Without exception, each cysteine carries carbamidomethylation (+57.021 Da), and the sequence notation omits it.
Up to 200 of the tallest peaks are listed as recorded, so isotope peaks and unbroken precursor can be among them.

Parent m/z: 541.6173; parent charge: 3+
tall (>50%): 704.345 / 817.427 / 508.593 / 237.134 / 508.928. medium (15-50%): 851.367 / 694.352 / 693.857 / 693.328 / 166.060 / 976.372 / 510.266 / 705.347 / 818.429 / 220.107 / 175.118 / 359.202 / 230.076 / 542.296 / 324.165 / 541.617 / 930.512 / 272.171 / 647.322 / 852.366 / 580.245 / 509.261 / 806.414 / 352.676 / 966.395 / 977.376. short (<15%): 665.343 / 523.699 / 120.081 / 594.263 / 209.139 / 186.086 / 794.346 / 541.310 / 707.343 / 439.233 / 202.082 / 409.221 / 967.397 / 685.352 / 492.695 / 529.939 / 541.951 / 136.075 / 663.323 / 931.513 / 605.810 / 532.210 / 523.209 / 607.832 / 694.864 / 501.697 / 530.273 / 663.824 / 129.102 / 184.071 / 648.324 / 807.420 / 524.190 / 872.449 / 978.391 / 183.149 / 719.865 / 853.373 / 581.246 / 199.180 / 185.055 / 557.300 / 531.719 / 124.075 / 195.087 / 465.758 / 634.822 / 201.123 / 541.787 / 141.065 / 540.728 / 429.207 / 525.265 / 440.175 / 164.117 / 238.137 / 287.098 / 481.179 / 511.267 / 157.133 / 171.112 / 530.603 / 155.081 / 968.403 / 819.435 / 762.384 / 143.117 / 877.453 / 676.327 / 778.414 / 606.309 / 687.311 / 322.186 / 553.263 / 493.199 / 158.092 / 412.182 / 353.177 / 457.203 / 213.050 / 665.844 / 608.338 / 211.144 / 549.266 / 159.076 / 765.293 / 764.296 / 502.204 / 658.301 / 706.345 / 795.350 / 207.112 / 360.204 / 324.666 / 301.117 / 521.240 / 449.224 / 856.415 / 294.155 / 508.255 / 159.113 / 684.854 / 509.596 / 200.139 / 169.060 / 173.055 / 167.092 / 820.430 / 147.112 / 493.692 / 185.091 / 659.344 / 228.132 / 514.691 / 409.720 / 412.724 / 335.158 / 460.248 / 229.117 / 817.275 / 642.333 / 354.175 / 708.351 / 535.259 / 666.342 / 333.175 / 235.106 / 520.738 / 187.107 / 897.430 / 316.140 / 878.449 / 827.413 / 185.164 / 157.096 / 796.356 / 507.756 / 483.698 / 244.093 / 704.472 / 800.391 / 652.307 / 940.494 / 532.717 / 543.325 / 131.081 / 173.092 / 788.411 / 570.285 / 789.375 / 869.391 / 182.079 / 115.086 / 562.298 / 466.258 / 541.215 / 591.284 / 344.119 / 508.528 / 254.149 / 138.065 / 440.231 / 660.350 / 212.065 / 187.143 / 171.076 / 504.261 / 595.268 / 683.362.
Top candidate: VHGN(deam)GNLLIGHAYTR (strong)
Mods: deamidation on N4
Formula: C71H111N23O21
Precursor mass error: -1.5 ppm
Bond coverage: 12 of 14
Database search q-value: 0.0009
Labelled peaks:
- 175.118: y1
- 439.233: y3
- 510.266: y4
- 647.322: y5
- 324.165: y5^2
- 704.345: y6
- 352.676: y6^2
- 817.427: y7
- 409.221: y7^2
- 930.512: y8
- 465.758: y8^2
- 607.832: y11^2
- 665.343: y12^2
- 693.857: y13^2
- 762.384: y14^2
- 508.593: y14^3
- 237.134: b2
- 294.155: b3
- 580.245: b6
- 693.328: b7
- 806.414: b8
- 460.248: b9^2
- 158.092: y1-NH3
- 687.311: y6-NH3
- 684.854: y13-H2O^2
- 685.352: y13-NH3^2
- 788.411: b8-H2O
- 209.139: a2
- 778.414: a8
- 541.617: prec^3
- 143.117: int IG-CO
- 167.092: int HG-CO
- 171.112: int IG
- 173.055: int GN(deam)
- 195.087: int HG
- 200.139: int NL-CO
- 207.112: int AY-CO
- 228.132: int NL
- 230.076: int GN(deam)G
- 235.106: int AY
- 287.098: int N(deam)GN
- 344.119: int GN(deam)GN
- 136.075: imm. Y
- 238.137: b2+i
- 324.666: y5^2+i
- 353.177: y6^2+i
- 409.720: y7^2+i
- 466.258: y8^2+i
- 508.928: y14^3+i
- 509.261: y14^3+2i
- 509.596: y14^3+3i
- 511.267: y4+i
- 541.951: prec^3+i
- 581.246: b6+i
- 608.338: y11^2+i
- 648.324: y5+i
- 665.844: y12^2+i
- 666.342: y12^2+2i
- 694.352: y13^2+i
- 705.347: y6+i
- 706.345: y6+2i
- 807.420: b8+i
- 818.429: y7+i
- 819.435: y7+2i
- 931.513: y8+i

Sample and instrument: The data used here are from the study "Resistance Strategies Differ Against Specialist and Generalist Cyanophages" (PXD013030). Sample conditions: organism: Synechococcus; treatment: cyanophage infection. Digestion of the proteins employed trypsin. Acquired on Q Exactive with HCD.